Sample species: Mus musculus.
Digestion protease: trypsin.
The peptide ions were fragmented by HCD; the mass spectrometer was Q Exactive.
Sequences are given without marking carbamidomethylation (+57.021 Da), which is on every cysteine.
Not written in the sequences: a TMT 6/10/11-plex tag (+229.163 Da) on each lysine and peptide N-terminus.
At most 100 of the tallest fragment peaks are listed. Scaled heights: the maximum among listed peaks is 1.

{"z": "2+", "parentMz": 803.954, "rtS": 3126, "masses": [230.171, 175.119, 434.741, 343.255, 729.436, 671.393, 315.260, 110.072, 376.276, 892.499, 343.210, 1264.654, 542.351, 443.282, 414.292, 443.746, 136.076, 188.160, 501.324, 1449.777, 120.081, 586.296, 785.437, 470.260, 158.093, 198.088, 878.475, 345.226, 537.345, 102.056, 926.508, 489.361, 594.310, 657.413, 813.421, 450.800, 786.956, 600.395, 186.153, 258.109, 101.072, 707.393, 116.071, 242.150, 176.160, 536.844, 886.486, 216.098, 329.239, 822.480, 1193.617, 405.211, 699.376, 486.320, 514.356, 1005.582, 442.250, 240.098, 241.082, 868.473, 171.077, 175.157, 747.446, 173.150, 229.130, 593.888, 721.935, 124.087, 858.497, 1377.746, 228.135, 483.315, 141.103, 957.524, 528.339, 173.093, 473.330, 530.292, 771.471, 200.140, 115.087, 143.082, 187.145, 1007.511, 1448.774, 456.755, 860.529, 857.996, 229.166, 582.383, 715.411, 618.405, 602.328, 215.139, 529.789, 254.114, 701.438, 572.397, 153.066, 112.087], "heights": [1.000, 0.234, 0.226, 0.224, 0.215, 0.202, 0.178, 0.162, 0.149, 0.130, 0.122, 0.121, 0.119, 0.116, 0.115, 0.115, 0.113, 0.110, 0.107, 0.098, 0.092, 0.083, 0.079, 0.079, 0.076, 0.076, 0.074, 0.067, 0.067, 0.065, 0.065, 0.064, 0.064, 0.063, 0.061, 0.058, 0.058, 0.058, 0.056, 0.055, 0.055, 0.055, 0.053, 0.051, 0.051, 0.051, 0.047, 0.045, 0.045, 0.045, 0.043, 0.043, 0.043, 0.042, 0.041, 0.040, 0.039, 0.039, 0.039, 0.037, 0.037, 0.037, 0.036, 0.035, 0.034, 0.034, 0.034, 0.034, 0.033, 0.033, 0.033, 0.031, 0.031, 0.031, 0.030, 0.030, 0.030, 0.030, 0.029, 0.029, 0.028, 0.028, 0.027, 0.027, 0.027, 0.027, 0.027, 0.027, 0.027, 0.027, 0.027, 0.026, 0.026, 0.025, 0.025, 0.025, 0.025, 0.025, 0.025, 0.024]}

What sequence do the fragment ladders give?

For precursor m/z 803.954 and charge 2+: neutral mass 1605.893 Da.

y ladder, starting at 19.018 for water plus a proton, read from the C-terminus:
y1 175.119: +156.101 = R
y3 345.226: +170.107 = a gap (could be A + V, or G + L/I, in either order)
y5 602.328: +257.102 = a gap (could be A + W, or C(+57.02) + P, or E + Q, in either order)
y6 715.411: +113.083 = L/I
y7 878.475: +163.064 = Y
y8 1007.511: +129.036 = E
y10 1193.617: +186.106 = a gap (could be S + V, in either order)
y11 1264.654: +71.037 = A
Final y -> MH+: 342.25 = L/I with the terminal +229.16

b series, N-terminal end first, starting from the mass of a proton (1.007):
b1 343.255: +342.248 = L/I with the terminal +229.16
b2 414.292: +71.037 = A
b3 501.324: +87.032 = S
b4 600.395: +99.071 = V
b5 729.436: +129.041 = E
b6 892.499: +163.063 = Y
b7 1005.582: +113.083 = L/I

Putting the steps together: LASVEYL<gap 257.102><gap 170.107>R. This is not a full sequence. L is written for L/I.

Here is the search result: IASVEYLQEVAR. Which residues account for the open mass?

Gap 257.102 -> QE (257.101)
Gap 170.107 -> VA (170.106)
The whole peptide comes to 1605.893 Da, against 1605.893 measured.

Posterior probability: 99%
Fragment ions: imm. Q = 101.072 | imm. E = 102.056 | imm. R-17 = 112.087 | imm. Y = 136.076 | y1-17 = 158.093 | y1 = 175.119 | y2-17 = 229.130 | tag ion = 230.171 | a1 = 315.260 | b1 = 343.255 | y3 = 345.226 | internal-YLQ = 405.211 | b2 = 414.292 | internal-LQEV = 470.260 | a3 = 473.330 | b3-18 = 483.315 | b3 = 501.324 | a4 = 572.397 | b4-18 = 582.383 | b4 = 600.395 | y5 = 602.328 | a5 = 701.438 | y6 = 715.411 | b5 = 729.436 | y7 = 878.475 | b6 = 892.499 | b7 = 1005.582 | y8 = 1007.511 | y10 = 1193.617 | y11 = 1264.654